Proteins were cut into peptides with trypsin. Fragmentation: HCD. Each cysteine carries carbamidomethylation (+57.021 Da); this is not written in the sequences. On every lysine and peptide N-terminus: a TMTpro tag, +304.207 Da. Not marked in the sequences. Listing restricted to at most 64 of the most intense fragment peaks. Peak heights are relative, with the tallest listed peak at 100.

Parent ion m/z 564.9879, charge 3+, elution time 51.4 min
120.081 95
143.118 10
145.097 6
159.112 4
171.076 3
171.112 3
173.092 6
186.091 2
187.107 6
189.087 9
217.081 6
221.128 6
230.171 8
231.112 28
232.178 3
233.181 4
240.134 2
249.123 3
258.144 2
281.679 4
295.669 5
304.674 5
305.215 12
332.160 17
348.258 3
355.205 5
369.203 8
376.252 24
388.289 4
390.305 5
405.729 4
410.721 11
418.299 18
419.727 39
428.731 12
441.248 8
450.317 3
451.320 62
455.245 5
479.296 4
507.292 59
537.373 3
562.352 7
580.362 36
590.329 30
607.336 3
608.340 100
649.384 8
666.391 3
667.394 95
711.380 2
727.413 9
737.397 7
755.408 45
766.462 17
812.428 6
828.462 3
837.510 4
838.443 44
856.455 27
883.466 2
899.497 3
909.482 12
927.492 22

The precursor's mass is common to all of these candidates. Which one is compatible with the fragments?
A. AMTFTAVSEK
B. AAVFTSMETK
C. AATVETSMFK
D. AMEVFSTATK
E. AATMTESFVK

Answer: A

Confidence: 99%
Annotated peaks:
608.340 b3
120.081 Imm-F
667.394 y3
451.320 y1
507.292 b2
755.408 b4
838.443 b5-H2O
580.362 y2
590.329 b3-H2O
231.112 int. TF-H2O
856.455 b5
376.252 b1
927.492 b6
766.462 y4
305.215 whole tag
909.482 b6-H2O
143.118 int. AV-CO
727.413 a4
189.087 int. SE-CO
649.384 y3-H2O
562.352 y2-H2O
737.397 b4-H2O
221.128 int. TF-CO
217.081 int. SE
173.092 int. TA
145.097 int. TA-CO
187.107 int. VS
281.679 y2-H2O²⁺
159.112 int. VS-CO
479.296 a2
348.258 a1
828.462 a5
249.123 int. TF
899.497 a6
171.112 int. AV
258.144 int. AVS
240.134 int. AVS-H2O